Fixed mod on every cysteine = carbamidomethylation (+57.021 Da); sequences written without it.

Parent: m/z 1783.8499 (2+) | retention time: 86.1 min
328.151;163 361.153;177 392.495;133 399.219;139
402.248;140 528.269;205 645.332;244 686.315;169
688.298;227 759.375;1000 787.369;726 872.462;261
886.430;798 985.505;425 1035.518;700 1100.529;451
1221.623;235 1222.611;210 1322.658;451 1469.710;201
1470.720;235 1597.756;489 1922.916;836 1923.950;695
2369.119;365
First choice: TPEVTCVVVDVSQDDPEVQFTWYINNEQVR
Confidence: confident, 99%
Formula: C156H236N40O54S; Calculated mass: 3565.6671 Da; Mass error: +5.1 ppm; Intensity explained: 84%; Bonds covered: 17 of 29; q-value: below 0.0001; Measured neutral mass: 3565.685 Da
Ions assigned: b3 328.151 | int(VTC) 361.153 | y3 402.248 | b5 528.269 | y5 645.332 | int(PEVTCV) 686.315 | b6 688.298 | y6 759.375 | b7 787.369 | y7 872.462 | b8 886.430 | b9 985.505 | y8 1035.518 | b10 1100.529 | y9 1221.623 | y10 1322.658 | y11 1469.710 | y11 M+1 1470.720 | y12 1597.756 | y15 1922.916

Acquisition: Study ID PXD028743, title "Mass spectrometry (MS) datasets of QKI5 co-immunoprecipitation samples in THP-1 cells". Material from Homo sapiens was analysed. Sample conditions: strain: THP-1; material: nuclear lysate; treatment: anti-QKI5 immunoprecipitation. Cleavage enzyme: trypsin. Note that the data were acquired on Q Exactive with HCD fragmentation.